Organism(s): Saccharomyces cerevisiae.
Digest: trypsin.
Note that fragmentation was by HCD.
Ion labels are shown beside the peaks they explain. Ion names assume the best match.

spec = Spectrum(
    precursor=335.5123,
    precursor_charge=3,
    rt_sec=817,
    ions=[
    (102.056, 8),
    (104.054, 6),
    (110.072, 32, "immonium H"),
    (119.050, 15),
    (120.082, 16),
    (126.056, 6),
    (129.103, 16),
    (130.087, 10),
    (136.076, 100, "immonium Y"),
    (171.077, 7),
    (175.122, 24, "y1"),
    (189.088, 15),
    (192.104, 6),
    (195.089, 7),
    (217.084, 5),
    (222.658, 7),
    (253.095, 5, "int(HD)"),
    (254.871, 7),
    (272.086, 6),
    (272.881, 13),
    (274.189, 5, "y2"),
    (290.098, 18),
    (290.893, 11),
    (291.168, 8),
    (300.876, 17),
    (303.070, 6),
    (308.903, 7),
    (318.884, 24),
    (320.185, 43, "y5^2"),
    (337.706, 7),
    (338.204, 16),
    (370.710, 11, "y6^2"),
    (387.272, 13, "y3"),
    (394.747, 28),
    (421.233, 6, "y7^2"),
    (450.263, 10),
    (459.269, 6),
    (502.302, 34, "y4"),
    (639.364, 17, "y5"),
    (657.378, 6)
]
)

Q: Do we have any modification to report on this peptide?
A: Nope.

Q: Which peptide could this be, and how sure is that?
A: YTTHDLVR
ID confidence: 99%

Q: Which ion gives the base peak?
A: Assignment for m/z 136.076: immonium Y, i.e. the immonium ion of tyrosine.